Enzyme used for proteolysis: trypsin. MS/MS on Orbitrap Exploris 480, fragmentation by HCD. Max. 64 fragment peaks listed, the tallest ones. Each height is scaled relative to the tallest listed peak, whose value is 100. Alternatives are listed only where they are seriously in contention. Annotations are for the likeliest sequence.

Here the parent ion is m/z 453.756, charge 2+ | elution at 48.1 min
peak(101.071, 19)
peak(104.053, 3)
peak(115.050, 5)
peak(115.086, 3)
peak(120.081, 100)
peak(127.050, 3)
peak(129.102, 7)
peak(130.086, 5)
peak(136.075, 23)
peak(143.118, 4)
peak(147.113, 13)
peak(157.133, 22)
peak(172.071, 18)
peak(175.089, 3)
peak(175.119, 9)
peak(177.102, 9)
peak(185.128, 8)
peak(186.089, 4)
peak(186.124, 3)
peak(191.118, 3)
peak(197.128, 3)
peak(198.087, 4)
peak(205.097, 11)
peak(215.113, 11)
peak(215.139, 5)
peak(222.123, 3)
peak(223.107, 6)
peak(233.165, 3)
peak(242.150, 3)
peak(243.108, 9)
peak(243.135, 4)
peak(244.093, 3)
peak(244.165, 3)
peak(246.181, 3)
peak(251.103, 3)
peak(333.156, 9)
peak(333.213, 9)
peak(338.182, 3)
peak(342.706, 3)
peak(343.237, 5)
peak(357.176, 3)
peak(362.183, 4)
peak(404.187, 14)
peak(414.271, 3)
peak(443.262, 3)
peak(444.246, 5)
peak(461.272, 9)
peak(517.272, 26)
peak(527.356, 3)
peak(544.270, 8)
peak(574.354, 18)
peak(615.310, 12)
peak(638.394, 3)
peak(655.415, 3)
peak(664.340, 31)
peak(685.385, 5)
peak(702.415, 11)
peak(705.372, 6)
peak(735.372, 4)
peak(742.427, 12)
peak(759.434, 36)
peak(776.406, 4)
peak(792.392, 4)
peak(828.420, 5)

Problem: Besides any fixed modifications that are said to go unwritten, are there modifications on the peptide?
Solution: None to report.

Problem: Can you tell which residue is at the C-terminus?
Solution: K = lysine.

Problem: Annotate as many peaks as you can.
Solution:
147.113: y(1) +K
246.181: y(2) +V
333.213: y(3) +S
461.272: y(4) +Q
574.354: y(5) +I
702.415: y(6) +Q
759.434: y(7) +G
205.097: b(2) +FG
333.156: b(3) +Q
129.102: y(1)-H2O
130.086: y(1)-NH3
443.262: y(4)-H2O
444.246: y(4)-NH3
685.385: y(6)-NH3
342.706: y(6)-H2O²⁺
177.102: a(2)
186.089: GQ internal
242.150: QI internal
101.071: imm. Q
120.081: imm. F

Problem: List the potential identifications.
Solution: FGQIQSVK 0.99
Probable second peptide in the scan: GGGAFLNDR/2 at m/z 453.73, with b(2) 115.050, b(3) 172.071, y(1) 175.119, b(4) 243.108, y(3) 404.187, y(4) 517.272, y(5) 664.340